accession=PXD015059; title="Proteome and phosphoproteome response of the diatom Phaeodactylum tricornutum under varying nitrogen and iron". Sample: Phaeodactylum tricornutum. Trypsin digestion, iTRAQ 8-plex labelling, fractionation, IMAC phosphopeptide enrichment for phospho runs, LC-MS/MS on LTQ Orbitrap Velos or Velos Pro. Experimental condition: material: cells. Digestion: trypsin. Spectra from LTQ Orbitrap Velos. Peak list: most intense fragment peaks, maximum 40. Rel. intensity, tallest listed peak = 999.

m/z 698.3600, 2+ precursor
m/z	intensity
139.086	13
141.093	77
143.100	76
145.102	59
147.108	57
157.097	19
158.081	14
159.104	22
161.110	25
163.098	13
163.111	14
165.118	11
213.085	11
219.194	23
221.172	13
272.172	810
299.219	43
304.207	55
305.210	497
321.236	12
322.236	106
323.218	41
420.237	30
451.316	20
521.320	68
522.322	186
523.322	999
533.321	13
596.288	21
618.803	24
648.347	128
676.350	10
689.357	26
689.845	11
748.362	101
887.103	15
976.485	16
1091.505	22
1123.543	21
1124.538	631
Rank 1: [iTRAQ8plex]-DLDPTYDPR
Certainty: 0.80
Precursor neutral mass: 1394.705 Da
Peak assignments: 272.172 -> y2, 748.362 -> y6, 976.485 -> y8, 420.237 -> b1, 533.321 -> b2, 648.347 -> b3, 1124.538 -> b7, 689.357 -> precursor-H2O++, 689.845 -> precursor-NH3++, 213.085 -> int. DP, 305.210 -> whole tag